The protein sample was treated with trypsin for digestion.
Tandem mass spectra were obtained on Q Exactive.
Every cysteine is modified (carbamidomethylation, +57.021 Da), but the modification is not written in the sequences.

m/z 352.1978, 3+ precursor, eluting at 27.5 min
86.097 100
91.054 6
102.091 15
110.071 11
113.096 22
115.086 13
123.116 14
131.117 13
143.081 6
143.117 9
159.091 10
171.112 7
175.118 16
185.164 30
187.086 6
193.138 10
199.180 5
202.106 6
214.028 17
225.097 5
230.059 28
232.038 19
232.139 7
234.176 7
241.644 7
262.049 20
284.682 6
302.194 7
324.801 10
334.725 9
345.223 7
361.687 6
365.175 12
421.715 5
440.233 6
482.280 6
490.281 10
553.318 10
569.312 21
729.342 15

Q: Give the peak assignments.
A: 86.097: imm(L/I), 185.164: a2, 569.312: y5, 175.118: y1, 729.342: y6, 365.175: y6++, 110.071: imm(H), 143.117: LG-CO internal, 345.223: y3, 241.644: y4++, 171.112: LG internal, 232.139: y2, 482.280: y4, 225.097: SH internal, 421.715: y7++

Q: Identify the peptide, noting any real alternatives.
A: VILCSHLGR, high